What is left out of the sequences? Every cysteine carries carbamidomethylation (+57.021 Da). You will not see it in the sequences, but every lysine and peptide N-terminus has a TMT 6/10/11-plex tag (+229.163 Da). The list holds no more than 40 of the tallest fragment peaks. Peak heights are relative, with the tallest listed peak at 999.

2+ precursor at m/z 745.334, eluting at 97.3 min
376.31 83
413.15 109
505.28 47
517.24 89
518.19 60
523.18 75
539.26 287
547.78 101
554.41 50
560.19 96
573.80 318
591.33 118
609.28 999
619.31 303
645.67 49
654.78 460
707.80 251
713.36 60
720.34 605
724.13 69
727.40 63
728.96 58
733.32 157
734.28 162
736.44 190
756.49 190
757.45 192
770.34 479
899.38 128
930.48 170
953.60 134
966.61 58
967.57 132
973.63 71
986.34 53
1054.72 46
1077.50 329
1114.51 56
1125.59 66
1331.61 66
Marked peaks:
413.15,y3
560.19,y4
591.33,b3
720.34,b4
736.44,p-H2O^2
770.34,y6
899.38,y7
930.48,b6
1077.50,b7
Peptide candidates:
  MTEEPLM(ox)CAY 80%

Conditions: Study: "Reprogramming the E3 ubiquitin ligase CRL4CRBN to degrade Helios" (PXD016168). This one is from Homo sapiens. Recorded for this sample: run type: fraction series; strain: Jurkat; material: cells; health: T-cell acute lymphoblastic leukemia cell line; time: 4 hours; tmt channels: vehicle (DMSO) x3, ALV1 1 µM, ALV2 1 µM; fraction: 1. For digestion, trypsin was used. Precursors were fragmented using CID; instrument: Orbitrap Fusion Lumos. Fragment masses are of low resolution, good to about 0.5 m/z.